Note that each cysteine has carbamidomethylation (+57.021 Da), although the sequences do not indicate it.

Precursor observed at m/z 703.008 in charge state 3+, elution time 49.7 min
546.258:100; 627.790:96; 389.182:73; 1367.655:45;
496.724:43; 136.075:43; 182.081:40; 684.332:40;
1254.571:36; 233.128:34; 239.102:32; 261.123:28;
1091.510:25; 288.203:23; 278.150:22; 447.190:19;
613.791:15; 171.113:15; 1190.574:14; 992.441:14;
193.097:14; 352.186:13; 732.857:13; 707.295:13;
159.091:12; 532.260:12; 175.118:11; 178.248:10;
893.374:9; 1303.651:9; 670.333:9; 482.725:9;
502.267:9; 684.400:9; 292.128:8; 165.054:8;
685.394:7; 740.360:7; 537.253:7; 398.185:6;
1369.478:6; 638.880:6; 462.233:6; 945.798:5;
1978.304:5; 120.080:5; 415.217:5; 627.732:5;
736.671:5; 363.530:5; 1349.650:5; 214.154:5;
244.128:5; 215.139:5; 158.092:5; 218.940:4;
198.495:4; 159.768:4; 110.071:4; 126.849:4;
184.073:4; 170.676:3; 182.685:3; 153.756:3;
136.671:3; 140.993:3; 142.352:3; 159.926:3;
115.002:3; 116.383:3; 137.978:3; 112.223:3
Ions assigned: 182.081 = y1 +Y, 239.102 = y2 +G, 352.186 = y3 +L, 740.360 = y6 +PYQ, 398.185 = b3 +M(ox)HI, 707.295 = b6 +GDH, 893.374 = b7 +W, 447.190 = b7 2+, 992.441 = b8 +V, 496.724 = b8 2+, 1091.510 = b9 +V, 546.258 = b9 2+, 1254.571 = b10 +Y, 627.790 = b10 2+, 1367.655 = b11 +I, 684.332 = b11 2+, 732.857 = b12 2+ +P, 462.233 = y4-H2O, 537.253 = b9-H2O 2+, 1190.574 = b10-CH4SO, 1303.651 = b11-CH4SO, 1349.650 = b11-H2O, 171.113 = int. IG, 233.128 = int. PY-CO, 261.123 = int. PY, 292.128 = int. YQ, 389.182 = int. PYQ, 502.267 = int. IPYQ, 110.071 = Imm-H, 136.075 = Imm-Y, 159.091 = Imm-W
Candidate: M(ox)HIGDHWVVYIPYQLGY
Chance of being right: 95%
Molecular formula: C101H139N23O25S; Monoisotopic mass: 2106.0033 Da; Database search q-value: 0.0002; Measured neutral mass: 2106.002 Da; Termini: one end was not made by the enzyme

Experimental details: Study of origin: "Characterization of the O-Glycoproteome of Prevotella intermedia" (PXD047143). The sample comes from Prevotella intermedia ATCC 25611 = DSM 20706. The protease here was trypsin. Instrument used: Orbitrap Fusion Lumos.